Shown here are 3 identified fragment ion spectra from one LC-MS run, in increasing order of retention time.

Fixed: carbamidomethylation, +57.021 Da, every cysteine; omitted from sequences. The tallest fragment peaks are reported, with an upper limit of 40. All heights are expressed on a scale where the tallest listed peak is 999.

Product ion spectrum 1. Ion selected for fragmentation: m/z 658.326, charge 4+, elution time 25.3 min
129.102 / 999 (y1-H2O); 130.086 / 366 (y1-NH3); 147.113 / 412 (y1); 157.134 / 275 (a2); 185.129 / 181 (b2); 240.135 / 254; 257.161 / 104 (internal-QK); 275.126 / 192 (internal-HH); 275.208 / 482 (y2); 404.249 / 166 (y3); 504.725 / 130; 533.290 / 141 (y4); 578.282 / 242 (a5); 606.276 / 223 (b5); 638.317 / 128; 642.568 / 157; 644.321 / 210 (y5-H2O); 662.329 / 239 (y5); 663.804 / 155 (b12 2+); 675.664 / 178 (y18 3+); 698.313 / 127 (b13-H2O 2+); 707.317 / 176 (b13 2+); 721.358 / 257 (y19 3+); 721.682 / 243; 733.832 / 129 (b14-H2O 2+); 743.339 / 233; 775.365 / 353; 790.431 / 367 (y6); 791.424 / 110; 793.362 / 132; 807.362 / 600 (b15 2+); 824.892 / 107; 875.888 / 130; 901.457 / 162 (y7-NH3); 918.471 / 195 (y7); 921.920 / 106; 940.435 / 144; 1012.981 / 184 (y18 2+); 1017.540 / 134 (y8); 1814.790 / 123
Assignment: ALM(+15.99)HHPDRHSGASAEVQKEEEKK, 0.99

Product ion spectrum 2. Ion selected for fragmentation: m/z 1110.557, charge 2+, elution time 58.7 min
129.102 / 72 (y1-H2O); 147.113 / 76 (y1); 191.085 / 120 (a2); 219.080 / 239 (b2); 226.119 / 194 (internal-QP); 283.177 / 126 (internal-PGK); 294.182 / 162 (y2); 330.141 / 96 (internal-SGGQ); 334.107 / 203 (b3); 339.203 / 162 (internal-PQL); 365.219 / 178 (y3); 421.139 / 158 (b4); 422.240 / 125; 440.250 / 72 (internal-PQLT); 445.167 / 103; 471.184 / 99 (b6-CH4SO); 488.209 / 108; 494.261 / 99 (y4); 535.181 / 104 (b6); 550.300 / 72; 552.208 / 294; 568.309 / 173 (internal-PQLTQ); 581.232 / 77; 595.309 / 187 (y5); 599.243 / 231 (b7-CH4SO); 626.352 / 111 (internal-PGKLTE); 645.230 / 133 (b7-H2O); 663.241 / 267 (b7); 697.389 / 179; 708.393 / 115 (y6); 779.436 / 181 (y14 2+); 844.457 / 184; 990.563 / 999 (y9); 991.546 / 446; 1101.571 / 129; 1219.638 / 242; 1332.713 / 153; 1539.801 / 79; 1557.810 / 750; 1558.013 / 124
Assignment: M(+15.99)ADSGGQPQLTQPGKLTEAFK, 0.99

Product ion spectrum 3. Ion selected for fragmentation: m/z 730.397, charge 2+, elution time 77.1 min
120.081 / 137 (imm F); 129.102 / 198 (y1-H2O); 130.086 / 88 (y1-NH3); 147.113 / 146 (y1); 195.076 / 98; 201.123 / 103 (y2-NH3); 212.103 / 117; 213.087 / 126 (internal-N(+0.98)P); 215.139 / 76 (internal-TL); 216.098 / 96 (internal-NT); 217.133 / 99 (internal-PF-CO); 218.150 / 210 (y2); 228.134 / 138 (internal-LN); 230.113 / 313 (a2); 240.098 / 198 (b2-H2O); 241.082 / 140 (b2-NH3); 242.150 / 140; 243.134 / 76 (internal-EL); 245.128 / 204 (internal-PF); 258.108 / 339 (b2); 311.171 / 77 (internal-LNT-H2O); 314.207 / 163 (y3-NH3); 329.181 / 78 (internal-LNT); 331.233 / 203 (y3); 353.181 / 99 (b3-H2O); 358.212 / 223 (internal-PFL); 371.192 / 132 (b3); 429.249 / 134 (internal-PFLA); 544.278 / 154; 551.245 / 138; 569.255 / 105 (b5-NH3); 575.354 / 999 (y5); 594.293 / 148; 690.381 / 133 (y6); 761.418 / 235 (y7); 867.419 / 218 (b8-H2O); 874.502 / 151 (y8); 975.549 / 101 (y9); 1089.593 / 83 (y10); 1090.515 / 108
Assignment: QELNTLAN(+0.98)PFLAK, 0.99

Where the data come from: The sample material stems from Homo sapiens. The sample: clinical group: histologically normal; time: fetal; material: liver; extract: basic reversed-phase peptide fractionation; method: basic reversed-phase fractionation, LTQ Orbitrap Elite; fraction: 16. Peptides were generated by digestion with trypsin. The fragments were produced by HCD.